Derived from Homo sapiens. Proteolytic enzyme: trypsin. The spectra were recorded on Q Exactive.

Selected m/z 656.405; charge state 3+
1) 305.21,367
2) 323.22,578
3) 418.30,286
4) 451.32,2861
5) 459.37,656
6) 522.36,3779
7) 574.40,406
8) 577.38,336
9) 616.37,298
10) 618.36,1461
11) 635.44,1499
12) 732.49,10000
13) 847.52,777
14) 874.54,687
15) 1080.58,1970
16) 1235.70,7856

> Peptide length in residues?
Its length is 12 residues.

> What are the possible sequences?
{"(+304.21)-RTALQVFDPLAK(+304.21)": "almost certain, 99%"}

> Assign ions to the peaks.
305.21  intact tag
451.32  y1
522.36  y2
616.37  b3-NH3
618.36  b8(2+)
635.44  y3
732.49  y4
847.52  y5
874.54  b5
1235.70  b8